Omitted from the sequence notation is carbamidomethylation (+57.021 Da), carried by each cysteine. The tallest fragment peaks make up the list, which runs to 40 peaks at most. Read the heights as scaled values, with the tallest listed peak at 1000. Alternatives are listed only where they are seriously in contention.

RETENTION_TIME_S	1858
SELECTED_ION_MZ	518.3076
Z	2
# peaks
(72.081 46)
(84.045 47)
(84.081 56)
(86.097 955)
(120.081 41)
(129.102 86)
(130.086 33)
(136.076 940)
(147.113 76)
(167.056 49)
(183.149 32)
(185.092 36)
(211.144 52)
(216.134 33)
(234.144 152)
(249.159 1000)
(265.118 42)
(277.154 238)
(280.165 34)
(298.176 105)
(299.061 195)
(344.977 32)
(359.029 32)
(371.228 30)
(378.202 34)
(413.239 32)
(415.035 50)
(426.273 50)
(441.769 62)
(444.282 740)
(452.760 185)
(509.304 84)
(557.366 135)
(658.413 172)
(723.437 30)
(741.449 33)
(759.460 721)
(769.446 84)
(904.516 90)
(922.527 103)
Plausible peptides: {"LYTTLPLSK": 0.99}
Molecular formula: C49H82N10O14; Precursor mass error: -0.5 ppm; Cleavages seen: 7 of 8; Protein: Eukaryotic translation initiation factor 3 subunit L (NEZAVI_LOCUS8420, A0A9P0HB90); Observed mass: 1034.601 Da
Explained peaks:
a2: 249.16
imm L/I: 86.10
imm Y: 136.08
y4: 444.28
y7: 759.46
b2: 277.15
y8-18^2: 452.76
y6: 658.41
y2: 234.14
y5: 557.37
int. PLS: 298.18
y8: 922.53
y8-18: 904.52
y1-18: 129.10
precursor-18^2: 509.30
y1: 147.11
imm K-17: 84.08
int. LP: 211.14
y4-18: 426.27
int. YT: 265.12
int. PLS-18: 280.17
b3: 378.20
y1-17: 130.09
y7-18: 741.45
y2-18: 216.13
int. LP-28: 183.15
int. TTLP: 413.24
y7-18^2: 371.23

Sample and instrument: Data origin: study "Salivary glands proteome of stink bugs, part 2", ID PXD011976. Derived from Nezara viridula. The sample: material: salivary glands; sex and stage: mature female; extract: soluble protein extract, trypsin digest. Digestion of the proteins employed trypsin. Mass spectrometer used: Q Exactive Plus.